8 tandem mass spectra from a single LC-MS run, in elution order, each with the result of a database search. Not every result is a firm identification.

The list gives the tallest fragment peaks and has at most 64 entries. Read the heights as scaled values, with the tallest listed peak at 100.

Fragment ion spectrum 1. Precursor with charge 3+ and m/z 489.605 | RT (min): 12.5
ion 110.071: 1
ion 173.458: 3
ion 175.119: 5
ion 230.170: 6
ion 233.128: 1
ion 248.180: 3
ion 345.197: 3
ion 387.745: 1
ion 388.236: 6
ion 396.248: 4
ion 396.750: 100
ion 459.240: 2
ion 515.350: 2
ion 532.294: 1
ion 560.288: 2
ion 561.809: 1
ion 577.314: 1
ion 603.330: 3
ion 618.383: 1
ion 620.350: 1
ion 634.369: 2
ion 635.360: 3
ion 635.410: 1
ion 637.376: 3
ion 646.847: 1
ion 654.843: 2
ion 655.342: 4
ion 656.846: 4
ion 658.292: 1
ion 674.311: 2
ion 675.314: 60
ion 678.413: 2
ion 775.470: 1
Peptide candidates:
1. [+229.1629]-N[+0.9840]NTDPYK[+229.1629]R	95%
Mods: a TMT 6/10/11-plex tag on the N-terminus, deamidation on N1 and a TMT 6/10/11-plex tag on K7; Observed mass: 1465.793 Da
Peaks accounted for: 175.119: y1, 230.170: whole tag, 345.197: b1, 388.236: y4-17(2+), 396.750: y4(2+), 459.240: b2, 515.350: y2-17, 532.294: a3, 560.288: b3, 561.809: y7(2+), 618.383: PYK[+229.1629] internal, 646.847: b7(2+), 658.292: b4-17, 675.314: b4, 678.413: y3-17, 775.470: y4-17

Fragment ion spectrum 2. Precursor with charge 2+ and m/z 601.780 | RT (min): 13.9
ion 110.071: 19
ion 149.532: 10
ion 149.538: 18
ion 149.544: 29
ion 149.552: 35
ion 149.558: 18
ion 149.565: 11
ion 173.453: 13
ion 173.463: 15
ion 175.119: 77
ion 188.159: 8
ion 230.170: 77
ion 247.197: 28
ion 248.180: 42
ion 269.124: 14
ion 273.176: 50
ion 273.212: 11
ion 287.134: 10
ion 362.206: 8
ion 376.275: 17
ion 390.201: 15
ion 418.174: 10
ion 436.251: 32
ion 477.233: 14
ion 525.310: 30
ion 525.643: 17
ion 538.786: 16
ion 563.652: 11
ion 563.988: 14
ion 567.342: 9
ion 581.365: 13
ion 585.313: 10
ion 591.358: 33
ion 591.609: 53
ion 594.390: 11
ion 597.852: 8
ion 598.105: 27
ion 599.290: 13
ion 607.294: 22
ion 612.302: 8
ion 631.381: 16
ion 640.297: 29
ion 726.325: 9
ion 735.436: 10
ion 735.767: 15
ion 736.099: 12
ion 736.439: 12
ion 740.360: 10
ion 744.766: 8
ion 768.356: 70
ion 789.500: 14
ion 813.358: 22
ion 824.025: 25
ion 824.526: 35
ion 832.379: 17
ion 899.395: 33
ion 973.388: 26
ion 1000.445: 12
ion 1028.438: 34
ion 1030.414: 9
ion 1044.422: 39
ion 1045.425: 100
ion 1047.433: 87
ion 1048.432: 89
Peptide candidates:
1. [+229.1629]-C[+57.0215]SYQMER	99%
Mods: a TMT 6/10/11-plex tag on the N-terminus and carbamidomethylation on C1; Observed mass: 1201.545 Da
Peaks accounted for: 175.119: y1, 230.170: whole tag, 287.134: y2-17, 362.206: a1, 390.201: b1, 418.174: y3-17, 477.233: b2, 612.302: a3, 640.297: b3, 726.325: y5, 740.360: a4, 768.356: b4, 813.358: y6, 899.395: b5, 1000.445: a6, 1028.438: b6

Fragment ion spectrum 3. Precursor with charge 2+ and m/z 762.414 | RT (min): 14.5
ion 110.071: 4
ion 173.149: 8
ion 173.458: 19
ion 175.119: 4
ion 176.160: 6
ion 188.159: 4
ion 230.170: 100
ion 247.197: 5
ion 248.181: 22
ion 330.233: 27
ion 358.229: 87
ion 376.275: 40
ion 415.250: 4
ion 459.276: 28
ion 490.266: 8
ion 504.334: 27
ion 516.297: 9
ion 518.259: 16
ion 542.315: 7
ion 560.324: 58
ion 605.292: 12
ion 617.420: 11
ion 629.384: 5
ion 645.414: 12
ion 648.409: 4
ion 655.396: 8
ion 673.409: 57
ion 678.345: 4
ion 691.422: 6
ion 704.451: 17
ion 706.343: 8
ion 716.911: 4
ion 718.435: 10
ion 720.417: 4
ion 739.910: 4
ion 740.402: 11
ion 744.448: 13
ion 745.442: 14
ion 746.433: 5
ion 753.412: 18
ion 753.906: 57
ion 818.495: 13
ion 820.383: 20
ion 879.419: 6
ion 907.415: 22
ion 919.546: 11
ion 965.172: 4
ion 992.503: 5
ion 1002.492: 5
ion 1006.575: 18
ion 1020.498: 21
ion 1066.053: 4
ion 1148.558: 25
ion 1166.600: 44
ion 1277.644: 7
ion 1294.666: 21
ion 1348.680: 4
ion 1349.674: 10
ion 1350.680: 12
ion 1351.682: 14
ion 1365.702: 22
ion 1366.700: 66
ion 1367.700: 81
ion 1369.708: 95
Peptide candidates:
1. [+229.1629]-QC[+57.0215]STNSLQK[+229.1629]	99%
Mods: a TMT 6/10/11-plex tag on the N-terminus, carbamidomethylation on C2 and a TMT 6/10/11-plex tag on K9; Observed mass: 1522.813 Da
Peaks accounted for: 230.170: whole tag, 330.233: a1, 358.229: b1, 376.275: y1, 490.266: a2, 504.334: y2, 518.259: b2, 605.292: b3, 617.420: y3, 678.345: a4, 704.451: y4, 706.343: b4, 753.412: precursor-18(2+), 753.906: precursor-17(2+), 818.495: y5, 820.383: b5, 879.419: a6, 907.415: b6, 919.546: y6, 992.503: a7, 1002.492: b7-18, 1006.575: y7, 1020.498: b7, 1148.558: b8, 1166.600: y8

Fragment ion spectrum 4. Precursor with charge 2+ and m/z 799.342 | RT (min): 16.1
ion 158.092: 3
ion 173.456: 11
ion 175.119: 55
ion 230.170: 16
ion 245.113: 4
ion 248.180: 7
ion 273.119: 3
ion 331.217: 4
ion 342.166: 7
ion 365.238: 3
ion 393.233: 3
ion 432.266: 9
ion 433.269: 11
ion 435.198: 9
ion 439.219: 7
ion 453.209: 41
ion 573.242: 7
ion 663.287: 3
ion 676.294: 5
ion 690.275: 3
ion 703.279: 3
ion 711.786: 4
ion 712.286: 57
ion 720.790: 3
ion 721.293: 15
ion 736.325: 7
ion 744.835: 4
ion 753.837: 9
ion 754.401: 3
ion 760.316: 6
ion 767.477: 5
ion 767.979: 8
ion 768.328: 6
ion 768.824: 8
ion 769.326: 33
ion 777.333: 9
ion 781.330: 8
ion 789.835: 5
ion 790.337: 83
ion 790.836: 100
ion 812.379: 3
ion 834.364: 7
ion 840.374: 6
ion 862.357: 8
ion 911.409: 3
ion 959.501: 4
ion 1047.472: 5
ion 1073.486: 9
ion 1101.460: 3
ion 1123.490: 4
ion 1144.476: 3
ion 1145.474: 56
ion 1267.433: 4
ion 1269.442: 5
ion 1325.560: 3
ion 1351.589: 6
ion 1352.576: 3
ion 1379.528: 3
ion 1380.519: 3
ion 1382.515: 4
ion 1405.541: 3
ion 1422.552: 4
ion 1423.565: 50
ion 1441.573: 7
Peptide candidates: no peptide assigned
Observed mass: 1596.669 Da

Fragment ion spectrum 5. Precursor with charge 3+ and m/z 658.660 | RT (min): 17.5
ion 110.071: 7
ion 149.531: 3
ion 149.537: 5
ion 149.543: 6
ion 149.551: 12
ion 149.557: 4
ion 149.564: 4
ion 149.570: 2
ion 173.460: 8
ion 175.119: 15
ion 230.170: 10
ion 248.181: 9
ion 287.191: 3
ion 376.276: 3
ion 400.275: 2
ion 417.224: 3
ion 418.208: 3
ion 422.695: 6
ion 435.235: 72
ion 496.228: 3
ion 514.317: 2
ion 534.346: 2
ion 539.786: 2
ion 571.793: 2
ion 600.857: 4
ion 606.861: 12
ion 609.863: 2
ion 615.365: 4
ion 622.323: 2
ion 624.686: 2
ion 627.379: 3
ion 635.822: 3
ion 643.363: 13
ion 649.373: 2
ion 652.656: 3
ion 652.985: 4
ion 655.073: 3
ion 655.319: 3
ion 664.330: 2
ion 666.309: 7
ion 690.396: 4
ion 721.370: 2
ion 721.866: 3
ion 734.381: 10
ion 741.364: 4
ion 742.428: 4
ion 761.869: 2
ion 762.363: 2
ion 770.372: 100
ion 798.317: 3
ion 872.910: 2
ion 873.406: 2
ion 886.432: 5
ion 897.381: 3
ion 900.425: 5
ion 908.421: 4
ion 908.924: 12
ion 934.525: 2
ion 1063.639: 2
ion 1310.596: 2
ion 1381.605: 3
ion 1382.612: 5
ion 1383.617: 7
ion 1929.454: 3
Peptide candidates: no reliable match
Observed mass: 1972.958 Da

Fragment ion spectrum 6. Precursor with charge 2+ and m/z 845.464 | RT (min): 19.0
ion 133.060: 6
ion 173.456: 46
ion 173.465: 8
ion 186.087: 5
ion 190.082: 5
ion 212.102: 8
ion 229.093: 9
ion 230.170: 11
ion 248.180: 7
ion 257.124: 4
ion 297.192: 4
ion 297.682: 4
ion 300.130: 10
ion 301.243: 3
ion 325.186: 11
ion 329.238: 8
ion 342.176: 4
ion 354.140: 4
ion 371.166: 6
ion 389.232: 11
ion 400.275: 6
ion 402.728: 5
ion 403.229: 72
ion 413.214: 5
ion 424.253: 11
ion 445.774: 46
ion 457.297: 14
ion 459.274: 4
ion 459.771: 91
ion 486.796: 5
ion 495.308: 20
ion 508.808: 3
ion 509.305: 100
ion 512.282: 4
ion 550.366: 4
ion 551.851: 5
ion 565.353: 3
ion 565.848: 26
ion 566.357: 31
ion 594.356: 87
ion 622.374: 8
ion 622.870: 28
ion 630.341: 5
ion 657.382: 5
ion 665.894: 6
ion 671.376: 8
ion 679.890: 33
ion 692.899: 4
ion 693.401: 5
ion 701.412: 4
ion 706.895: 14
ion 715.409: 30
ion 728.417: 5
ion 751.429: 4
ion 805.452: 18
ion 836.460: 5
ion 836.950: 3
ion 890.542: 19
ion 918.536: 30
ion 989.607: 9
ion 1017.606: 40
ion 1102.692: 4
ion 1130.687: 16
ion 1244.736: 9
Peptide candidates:
1. [+229.1629]-VAGHPNIVINNAAGN	99%
Mods: a TMT 6/10/11-plex tag on the N-terminus; Observed mass: 1688.913 Da
Peaks accounted for: 133.060: y1, 186.087: NA internal, 190.082: y2, 212.102: PN internal, 229.093: NN internal, 230.170: whole tag, 257.124: NAA internal, 300.130: NNA internal, 301.243: a1, 325.186: PNI internal, 329.238: b1, 342.176: INN internal, 371.166: NNAA internal, 400.275: b2, 413.214: INNA internal, 424.253: PNIV internal, 457.297: b3, 459.771: b7(2+), 509.305: b8(2+), 565.848: b9(2+), 566.357: a4, 594.356: b4, 622.870: b10(2+), 671.376: b11-17(2+), 679.890: b11(2+), 706.895: b12-17(2+), 715.409: b12(2+), 805.452: b6, 836.460: precursor-18(2+), 836.950: precursor-17(2+), 890.542: a7, 918.536: b7, 989.607: a8, 1017.606: b8, 1102.692: a9, 1130.687: b9, 1244.736: b10

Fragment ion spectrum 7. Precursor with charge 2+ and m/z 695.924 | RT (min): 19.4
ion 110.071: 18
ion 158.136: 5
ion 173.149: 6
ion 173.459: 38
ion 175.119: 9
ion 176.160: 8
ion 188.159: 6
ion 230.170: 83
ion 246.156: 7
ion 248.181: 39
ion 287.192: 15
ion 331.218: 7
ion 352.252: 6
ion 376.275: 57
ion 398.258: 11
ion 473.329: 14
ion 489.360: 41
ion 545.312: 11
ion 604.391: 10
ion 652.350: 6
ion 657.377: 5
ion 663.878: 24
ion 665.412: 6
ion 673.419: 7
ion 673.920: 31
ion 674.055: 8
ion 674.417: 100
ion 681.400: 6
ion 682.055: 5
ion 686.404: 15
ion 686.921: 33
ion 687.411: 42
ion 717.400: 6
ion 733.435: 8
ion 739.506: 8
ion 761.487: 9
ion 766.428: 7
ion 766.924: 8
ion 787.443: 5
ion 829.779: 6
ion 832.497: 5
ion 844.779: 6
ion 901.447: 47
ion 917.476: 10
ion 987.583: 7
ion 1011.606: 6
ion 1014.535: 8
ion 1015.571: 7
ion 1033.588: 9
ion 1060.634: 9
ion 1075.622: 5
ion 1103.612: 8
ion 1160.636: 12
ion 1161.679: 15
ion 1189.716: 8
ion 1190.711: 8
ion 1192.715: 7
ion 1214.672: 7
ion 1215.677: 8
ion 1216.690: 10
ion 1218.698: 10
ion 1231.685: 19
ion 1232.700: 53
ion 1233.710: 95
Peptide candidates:
1. [+229.1629]-TLGEHIIK[+229.1629] with a sodium ion in place of a proton (+21.982 Da); the site is not settled	90%
Observed mass: 1389.833 Da
Peaks accounted for: 110.071: H immonium, 230.170: whole tag, 331.218: b1, 376.275: y1, 473.329: a3, 489.360: y2, 652.350: b4, 686.921: precursor-18(2+), 687.411: precursor-17(2+), 739.506: y4, 987.583: a7, 1015.571: b7, 1060.634: y7

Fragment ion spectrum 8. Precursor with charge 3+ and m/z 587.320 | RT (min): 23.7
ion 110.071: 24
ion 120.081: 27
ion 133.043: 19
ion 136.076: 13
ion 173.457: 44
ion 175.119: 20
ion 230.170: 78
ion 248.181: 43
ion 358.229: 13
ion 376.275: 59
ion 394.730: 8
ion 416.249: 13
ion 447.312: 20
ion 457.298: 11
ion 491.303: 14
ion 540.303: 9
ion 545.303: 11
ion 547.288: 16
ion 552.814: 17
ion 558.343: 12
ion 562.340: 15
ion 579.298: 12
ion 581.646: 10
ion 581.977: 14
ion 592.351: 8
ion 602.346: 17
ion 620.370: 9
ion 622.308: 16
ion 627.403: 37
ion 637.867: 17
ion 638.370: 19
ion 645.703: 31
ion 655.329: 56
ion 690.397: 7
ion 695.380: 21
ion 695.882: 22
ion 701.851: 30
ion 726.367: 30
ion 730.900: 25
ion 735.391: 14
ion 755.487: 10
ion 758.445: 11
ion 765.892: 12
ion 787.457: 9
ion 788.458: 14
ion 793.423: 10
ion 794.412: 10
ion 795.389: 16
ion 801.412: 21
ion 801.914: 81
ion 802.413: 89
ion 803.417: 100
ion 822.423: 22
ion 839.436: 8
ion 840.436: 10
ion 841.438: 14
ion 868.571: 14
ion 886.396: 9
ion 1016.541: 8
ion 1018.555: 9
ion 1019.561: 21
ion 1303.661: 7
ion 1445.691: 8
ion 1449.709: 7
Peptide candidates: none found
Observed mass: 1758.938 Da

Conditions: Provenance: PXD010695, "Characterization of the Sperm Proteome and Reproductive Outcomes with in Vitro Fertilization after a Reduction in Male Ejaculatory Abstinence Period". Taxon: Homo sapiens. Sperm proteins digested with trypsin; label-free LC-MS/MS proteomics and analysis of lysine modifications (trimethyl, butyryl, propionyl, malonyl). Conditions of this sample: material: sperm from semen; clinical group: normal. The sample was digested using trypsin. Instrument: Orbitrap Fusion; fragmentation: HCD.